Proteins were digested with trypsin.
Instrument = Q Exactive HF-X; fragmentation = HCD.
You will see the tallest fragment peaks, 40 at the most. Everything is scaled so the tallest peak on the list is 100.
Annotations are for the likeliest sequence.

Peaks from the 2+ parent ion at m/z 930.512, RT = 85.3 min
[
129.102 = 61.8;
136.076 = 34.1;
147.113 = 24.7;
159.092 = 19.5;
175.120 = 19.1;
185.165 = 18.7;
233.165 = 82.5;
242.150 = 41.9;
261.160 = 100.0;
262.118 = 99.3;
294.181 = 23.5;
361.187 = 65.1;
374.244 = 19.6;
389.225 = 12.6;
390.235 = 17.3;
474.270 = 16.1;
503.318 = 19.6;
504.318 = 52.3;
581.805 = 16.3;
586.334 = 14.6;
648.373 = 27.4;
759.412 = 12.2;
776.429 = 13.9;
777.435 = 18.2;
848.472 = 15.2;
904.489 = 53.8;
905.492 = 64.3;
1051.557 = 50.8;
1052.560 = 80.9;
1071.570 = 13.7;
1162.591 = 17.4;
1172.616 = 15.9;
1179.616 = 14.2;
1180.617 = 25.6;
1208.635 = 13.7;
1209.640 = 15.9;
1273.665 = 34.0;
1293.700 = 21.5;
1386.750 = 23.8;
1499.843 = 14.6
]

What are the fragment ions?
* 147.113 = y1 +K
* 390.235 = y3 +KD
* 503.318 = y4 +I
* 1071.570 = y8
* 1172.616 = y9 +T
* 1273.665 = y10 +T
* 1386.750 = y11 +L
* 1499.843 = y12 +L
* 262.118 = b2 +FN
* 361.187 = b3 +V
* 474.270 = b4 +L
* 129.102 = y1-H2O
* 136.076 = Imm-Y

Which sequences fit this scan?
FNVLLTTYEYIIKDK, probability 0.99